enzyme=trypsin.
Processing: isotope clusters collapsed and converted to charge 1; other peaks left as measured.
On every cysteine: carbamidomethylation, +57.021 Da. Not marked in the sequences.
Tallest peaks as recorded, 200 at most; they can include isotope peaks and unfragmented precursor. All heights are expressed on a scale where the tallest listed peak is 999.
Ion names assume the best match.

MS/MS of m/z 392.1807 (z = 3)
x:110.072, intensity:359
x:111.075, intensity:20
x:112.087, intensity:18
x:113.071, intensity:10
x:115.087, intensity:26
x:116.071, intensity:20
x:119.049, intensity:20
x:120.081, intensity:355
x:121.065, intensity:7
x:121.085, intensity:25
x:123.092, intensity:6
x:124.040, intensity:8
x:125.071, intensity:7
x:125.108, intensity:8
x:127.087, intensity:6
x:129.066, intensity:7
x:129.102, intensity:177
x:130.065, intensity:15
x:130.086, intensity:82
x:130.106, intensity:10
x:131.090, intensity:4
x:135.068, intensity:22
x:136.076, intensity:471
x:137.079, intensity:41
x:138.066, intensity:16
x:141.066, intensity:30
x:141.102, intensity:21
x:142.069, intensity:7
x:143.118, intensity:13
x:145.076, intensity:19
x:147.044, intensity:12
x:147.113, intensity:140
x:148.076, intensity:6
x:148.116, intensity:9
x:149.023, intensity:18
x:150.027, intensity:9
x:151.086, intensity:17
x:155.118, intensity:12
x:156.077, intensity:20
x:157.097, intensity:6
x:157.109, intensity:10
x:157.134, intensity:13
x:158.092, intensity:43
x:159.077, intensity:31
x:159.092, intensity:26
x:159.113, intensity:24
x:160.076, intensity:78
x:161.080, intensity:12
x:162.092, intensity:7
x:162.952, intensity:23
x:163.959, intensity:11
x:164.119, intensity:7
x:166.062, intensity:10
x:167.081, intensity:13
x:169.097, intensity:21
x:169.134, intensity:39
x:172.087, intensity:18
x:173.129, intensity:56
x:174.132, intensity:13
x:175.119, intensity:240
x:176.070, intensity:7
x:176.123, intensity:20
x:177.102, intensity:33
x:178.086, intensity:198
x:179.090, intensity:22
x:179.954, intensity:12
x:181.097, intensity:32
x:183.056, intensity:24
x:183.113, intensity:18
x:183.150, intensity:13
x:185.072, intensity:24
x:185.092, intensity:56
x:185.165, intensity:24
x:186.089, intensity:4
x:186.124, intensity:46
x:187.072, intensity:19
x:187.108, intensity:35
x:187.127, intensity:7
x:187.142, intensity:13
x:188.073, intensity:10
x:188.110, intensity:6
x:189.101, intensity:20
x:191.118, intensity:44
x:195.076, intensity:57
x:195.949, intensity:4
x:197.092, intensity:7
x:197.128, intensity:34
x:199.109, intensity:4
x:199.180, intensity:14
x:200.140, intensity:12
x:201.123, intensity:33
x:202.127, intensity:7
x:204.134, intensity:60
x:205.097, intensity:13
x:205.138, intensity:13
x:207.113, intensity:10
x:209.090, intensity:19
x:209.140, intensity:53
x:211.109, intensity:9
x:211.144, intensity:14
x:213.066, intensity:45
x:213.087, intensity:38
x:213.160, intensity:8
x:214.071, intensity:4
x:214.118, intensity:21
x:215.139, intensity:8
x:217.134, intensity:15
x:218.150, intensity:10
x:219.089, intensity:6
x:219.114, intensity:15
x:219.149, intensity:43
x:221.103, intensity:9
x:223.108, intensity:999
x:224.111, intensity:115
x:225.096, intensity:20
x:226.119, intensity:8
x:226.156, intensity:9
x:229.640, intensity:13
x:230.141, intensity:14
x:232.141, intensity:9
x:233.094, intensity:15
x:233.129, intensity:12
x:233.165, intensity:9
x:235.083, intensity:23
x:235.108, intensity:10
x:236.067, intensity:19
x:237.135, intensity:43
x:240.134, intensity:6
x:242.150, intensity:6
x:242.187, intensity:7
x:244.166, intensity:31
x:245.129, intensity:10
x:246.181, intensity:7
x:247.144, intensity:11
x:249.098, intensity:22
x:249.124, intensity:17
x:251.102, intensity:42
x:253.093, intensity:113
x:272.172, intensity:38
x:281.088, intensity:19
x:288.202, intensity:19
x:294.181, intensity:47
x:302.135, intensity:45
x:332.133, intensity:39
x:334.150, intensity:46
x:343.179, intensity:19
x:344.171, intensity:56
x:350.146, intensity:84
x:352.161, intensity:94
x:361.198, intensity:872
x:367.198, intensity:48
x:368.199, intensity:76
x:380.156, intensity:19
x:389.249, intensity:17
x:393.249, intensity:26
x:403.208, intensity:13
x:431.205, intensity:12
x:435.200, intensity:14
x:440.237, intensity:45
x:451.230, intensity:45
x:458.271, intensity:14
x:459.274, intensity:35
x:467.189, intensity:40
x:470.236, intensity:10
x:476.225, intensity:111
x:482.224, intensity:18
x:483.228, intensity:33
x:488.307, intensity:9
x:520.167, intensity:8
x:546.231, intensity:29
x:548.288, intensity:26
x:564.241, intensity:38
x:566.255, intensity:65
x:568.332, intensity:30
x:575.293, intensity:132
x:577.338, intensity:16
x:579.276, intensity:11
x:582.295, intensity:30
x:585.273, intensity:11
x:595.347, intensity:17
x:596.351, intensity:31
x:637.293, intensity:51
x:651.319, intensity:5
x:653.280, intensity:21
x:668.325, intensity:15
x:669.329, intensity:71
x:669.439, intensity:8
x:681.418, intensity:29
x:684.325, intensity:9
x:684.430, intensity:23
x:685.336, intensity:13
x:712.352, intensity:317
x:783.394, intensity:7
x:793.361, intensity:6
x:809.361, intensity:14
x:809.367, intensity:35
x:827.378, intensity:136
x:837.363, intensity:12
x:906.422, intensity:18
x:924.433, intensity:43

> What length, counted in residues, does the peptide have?
It contains 9 residues.

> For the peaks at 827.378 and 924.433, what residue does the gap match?
The match is proline (P): gap 97.055, residue mass 97.053.

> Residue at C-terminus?
R, arginine.

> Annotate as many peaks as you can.
175.119,y1
361.198,y2
476.225,y3
575.293,y4
712.352,y5
827.378,y6
924.433,y7
251.102,b2
157.109,y1-18
158.092,y1-17
344.171,y2-17
809.367,y6-18
906.422,y7-18
233.094,b2-18
223.108,a2
185.092,PD-28 internal
209.140,HV-28 internal
213.087,PD internal
237.135,HV internal
253.093,DH internal
350.146,PDH internal
352.161,DHV internal
467.189,DHVD internal
564.241,PDHVD internal
110.072,immonium H
112.087,immonium R-17
136.076,immonium Y
159.092,immonium W
111.075,immonium H+i
137.079,immonium Y+i
176.123,y1+i
224.111,a2+i

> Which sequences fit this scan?
SYPDHVDWR
Confidence: secure, 99%